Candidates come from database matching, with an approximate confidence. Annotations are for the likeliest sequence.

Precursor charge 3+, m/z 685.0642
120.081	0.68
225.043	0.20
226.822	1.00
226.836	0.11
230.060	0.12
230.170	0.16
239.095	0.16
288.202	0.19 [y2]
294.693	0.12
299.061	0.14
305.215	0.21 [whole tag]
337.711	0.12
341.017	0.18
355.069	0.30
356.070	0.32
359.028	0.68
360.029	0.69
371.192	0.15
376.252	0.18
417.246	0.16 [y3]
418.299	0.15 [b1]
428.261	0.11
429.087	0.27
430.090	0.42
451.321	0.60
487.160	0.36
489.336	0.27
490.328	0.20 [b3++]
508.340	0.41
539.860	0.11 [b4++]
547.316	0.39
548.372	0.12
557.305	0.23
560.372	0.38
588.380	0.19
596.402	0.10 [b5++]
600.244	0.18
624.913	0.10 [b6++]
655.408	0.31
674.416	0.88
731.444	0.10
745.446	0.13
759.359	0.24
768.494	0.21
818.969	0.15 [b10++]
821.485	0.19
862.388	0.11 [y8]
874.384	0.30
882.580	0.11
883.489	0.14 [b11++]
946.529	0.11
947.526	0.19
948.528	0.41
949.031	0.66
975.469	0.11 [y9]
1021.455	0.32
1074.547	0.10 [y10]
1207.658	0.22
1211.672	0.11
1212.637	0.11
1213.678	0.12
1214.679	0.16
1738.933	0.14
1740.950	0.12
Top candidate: [TMTpro]-LK[TMTpro]EVLGSEGDEIR (90%)
Theoretical neutral mass: 2052.1712 Da | Matched intensity: 11% | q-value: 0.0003 | Source protein: SlyX protein homolog (slyX, Q6ML81) | Observed mass: 2052.171 Da | Order not shown by the fragments: K2-E3, S7-D10, I12-R13

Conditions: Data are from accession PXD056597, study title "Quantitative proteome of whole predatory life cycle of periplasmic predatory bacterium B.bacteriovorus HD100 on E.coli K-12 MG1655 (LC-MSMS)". This one is from Bdellovibrio bacteriovorus HD100. Experimental condition: strain: HD100 and K-12 MG1655; material: cell pellet; genotype: wild type; medium: Ca/HEPES buffer. The protease here was trypsin. The mass spectrometer used for acquisition was Orbitrap Fusion Lumos.